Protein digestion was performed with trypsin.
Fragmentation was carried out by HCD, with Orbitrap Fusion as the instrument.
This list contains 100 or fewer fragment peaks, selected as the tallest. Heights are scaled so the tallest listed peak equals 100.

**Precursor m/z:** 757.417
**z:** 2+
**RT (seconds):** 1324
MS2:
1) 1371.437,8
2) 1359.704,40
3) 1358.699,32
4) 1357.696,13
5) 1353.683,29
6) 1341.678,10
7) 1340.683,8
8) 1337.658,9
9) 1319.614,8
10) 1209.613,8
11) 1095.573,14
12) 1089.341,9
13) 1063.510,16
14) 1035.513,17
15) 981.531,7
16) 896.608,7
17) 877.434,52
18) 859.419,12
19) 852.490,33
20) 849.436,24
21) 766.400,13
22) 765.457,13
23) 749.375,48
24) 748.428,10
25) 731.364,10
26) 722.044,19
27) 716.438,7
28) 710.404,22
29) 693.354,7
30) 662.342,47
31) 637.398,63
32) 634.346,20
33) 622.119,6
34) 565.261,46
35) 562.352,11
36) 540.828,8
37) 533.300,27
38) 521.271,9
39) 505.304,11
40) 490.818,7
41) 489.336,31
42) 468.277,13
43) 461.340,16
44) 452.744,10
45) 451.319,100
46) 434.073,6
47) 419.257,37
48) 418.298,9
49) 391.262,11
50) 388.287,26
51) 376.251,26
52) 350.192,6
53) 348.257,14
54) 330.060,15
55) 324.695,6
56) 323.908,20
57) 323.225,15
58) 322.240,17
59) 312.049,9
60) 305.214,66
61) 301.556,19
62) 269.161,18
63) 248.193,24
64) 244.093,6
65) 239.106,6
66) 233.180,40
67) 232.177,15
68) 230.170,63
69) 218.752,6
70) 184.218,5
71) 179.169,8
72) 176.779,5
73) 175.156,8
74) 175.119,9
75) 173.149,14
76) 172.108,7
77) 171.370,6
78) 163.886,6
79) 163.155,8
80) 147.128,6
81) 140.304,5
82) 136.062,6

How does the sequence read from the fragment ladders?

The precursor has m/z 757.417 and charge 2+, which gives a neutral mass of 1512.819 Da.

y ladder, starting at 19.018 for water plus a proton, read from the C-terminus:
y1 451.319: +432.301 = K(+304.21)
y2 637.398: +186.079 = W
y3 765.457: +128.059 = Q
y4 852.490: +87.033 = S
y5 981.531: +129.041 = E
y6 1095.573: +114.042 = N
From the last y ion to the intact peptide (MH+): 418.25 = N with the terminal +304.21

b fragments, read from the N-terminus, starting with one proton (1.007):
b1 419.257: +418.250 = N with the terminal +304.21
b2 533.300: +114.043 = N
b3 662.342: +129.042 = E
b4 749.375: +87.033 = S
b5 877.434: +128.059 = Q
b6 1063.510: +186.076 = W
The whole peptide (MH+ - H2O) lies 432.31 above the last b ion, matching K(+304.21)

The sequence assigned to this spectrum is [+304.2071]-NNESQWK[+304.2071], and its computed mass is 1512.818 Da.

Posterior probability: 99%
Assigned peaks:
  451.319 y1
  637.398 y2
  765.457 y3
  852.490 y4
  981.531 y5
  1095.573 y6
  419.257 b1
  533.300 b2
  662.342 b3
  749.375 b4
  877.434 b5
  1063.510 b6
  748.428 y3-NH3
  731.364 b4-H2O
  859.419 b5-H2O
  391.262 a1
  505.304 a2
  634.346 a3
  849.436 a5
  1035.513 a6
  305.214 whole tag